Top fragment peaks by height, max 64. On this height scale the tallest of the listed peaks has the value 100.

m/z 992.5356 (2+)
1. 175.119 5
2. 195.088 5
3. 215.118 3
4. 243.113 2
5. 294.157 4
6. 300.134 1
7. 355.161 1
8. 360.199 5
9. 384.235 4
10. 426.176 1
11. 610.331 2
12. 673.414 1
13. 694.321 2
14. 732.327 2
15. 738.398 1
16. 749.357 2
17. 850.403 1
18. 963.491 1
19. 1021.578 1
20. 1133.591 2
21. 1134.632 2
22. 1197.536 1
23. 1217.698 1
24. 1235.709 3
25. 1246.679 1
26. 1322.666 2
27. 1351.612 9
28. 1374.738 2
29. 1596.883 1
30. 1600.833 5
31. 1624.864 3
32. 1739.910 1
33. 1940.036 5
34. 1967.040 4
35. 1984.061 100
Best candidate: AGVRPEQIGIITPYEGQR
Posterior probability: 99%
Mods: none | Precursor error: +1.4 ppm | Matched intensity: 77% | Bond coverage: 9 of 17 | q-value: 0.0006 | Measured neutral mass: 1983.057 Da
Labelled peaks: 175.119 y1, 355.161 int(PEQ), 360.199 y3, 384.235 b4, 610.331 b6, 732.327 y6-NH3, 749.357 y6, 850.403 y7, 963.491 y8, 1021.578 b10, 1133.591 y10, 1217.698 b12-H2O, 1235.709 b12, 1246.679 y11, 1374.738 y12, 1596.883 a15, 1600.833 y14, 1624.864 b15, 1739.910 y15-NH3, 1984.061 p

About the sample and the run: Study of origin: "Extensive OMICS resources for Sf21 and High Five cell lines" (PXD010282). Species in the dataset: Spodoptera frugiperda and Trichoplusia ni. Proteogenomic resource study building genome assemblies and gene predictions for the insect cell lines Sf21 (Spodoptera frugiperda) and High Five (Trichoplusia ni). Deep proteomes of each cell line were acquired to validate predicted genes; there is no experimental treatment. Sample details: strain: Sf21; material: cells; extract: tryptic peptides, high pH reversed-phase prefractionated; method: MaxQuant Andromeda peak list, HCD FTMS. Protease: trypsin. Fragment m/z values are singly charged equivalents where a charge could be assigned, and as recorded otherwise.